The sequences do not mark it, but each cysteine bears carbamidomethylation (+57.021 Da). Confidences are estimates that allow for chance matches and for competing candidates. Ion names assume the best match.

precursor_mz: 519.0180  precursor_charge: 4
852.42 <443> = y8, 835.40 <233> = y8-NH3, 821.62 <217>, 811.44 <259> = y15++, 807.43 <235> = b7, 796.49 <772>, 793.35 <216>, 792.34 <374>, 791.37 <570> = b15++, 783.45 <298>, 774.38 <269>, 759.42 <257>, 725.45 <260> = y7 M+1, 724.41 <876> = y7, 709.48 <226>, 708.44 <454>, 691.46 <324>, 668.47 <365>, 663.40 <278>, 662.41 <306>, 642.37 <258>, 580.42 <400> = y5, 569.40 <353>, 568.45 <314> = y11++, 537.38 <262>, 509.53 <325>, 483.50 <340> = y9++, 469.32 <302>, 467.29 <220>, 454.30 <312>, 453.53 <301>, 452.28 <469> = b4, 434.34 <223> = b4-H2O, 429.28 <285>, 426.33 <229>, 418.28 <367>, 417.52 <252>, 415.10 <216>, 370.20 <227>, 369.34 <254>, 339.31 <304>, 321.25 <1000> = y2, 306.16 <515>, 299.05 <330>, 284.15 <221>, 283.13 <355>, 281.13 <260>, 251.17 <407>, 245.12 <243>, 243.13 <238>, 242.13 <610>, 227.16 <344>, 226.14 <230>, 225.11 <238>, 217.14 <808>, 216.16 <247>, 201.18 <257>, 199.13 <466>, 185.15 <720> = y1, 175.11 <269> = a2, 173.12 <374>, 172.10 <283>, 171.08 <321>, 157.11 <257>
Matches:
  SDK[Label:13C(6)15N(2)]LPEEMGLLQGSSGDK[Label:13C(6)15N(2)]R[Label:13C(6)15N(4)], probability 0.99
Mods: a heavy SILAC label on K3, a heavy SILAC label on K18 and a heavy SILAC label on R19
Molecular formula: C66[13C]18H143N17[15N]8O32S
Theoretical neutral mass: 2072.0418 Da
Mass error: +0.5 ppm
Intensity explained: 29%
Cleavages seen: 10 of 18
Source protein: Cell surface glycoprotein MUC18 (MCAM, P43121)
Protein positions: 614-632
Precursor neutral mass: 2072.043 Da
Order not shown by the fragments: S1-L4, P5-E7, G9-L10, G13-S14, G16-D17

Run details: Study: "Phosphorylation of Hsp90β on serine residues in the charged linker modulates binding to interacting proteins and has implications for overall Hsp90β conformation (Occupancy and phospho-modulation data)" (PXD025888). The sample analysed here came from Homo sapiens. The mass spectrometer used for acquisition was Orbitrap Fusion. The fragment scans are low resolution (about ±0.5 m/z).